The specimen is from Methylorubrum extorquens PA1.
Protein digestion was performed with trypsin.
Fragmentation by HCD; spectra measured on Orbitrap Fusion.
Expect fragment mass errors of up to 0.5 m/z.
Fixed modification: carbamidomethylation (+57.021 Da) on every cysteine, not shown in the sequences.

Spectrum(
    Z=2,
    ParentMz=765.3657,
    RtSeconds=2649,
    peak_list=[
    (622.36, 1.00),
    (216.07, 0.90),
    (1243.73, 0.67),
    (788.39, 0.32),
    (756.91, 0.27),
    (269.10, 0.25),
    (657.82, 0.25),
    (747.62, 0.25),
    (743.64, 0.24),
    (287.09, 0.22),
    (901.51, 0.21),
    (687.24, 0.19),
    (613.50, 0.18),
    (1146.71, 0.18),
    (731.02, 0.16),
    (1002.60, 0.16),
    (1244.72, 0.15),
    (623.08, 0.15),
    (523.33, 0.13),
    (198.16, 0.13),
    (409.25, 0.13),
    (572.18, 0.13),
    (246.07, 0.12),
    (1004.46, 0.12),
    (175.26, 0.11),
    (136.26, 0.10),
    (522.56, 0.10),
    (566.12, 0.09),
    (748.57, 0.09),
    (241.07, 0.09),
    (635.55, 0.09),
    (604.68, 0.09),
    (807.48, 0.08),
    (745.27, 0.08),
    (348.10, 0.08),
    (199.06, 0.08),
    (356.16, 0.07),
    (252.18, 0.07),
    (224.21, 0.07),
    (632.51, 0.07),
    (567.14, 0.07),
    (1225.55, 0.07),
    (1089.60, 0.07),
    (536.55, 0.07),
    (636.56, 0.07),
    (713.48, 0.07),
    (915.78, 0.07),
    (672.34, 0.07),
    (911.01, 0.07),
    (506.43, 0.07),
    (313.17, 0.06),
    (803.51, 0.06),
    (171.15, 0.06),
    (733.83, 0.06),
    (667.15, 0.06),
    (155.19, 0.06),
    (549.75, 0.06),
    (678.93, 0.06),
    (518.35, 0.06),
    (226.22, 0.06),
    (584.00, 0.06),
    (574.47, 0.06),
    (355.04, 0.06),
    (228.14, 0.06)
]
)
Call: NTAPGSTLTYDYAR 0.99
Mass error: +0.7 ppm
Intensity explained: 59%
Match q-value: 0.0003
Measured neutral mass: 1528.717 Da
Fragment ions: 136.26 = imm Y | 175.26 = y1 | 198.16 = b2-18 | 216.07 = b2 | 228.14 = y2-18 | 246.07 = y2 | 269.10 = b3-18 | 287.09 = b3 | 356.16 = a4 | 409.25 = y3 | 613.50 = y11-18^2 | 622.36 = y11^2 | 657.82 = y12^2 | 687.24 = y5 | 788.39 = y6 | 901.51 = y7 | 1002.60 = y8 | 1089.60 = y9 | 1146.71 = y10 | 1225.55 = y11-18 | 1243.73 = y11 | 1244.72 = y11 M+1